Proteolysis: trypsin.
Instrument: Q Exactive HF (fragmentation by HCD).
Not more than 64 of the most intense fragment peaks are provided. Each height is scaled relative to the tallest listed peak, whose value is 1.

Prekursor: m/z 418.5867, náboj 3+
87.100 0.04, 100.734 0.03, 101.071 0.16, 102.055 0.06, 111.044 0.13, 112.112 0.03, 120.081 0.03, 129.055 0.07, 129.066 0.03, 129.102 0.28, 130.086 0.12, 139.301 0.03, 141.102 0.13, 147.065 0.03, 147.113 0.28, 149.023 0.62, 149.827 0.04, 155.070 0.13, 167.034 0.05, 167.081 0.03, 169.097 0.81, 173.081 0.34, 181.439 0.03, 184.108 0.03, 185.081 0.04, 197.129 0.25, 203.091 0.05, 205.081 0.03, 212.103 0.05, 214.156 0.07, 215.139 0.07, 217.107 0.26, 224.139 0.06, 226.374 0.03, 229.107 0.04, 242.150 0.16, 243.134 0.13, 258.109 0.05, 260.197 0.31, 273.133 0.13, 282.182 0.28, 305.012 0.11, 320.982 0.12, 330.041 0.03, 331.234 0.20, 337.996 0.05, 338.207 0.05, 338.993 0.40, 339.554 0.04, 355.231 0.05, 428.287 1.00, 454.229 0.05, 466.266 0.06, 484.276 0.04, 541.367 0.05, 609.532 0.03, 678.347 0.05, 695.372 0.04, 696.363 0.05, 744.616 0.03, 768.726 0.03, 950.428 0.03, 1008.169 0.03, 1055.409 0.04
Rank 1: QLLEQTLPAIK (99%)
Chemical formula: C57H100N14O17
Calculated mass: 1252.7391 Da
Mass error: -0.7 ppm
Intensity explained: 41%
Cleavages seen: 8 of 10
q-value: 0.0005
Order not fixed by the main ion series: Q1-L2, Q5-T6
Explained peaks:
y4: 428.287
y2: 260.197
y1-H2O: 129.102
LPA internal: 282.182
y1: 147.113
y3: 331.234
b2: 242.150
a1: 101.071
y1-NH3: 130.086
a2: 214.156
b4-H2O: 466.266
b2-H2O: 224.139
immonium E: 102.055
b3: 355.231
y5: 541.367
b3-NH3: 338.207
b6-NH3: 696.363
b4: 484.276
b6-H2O: 695.372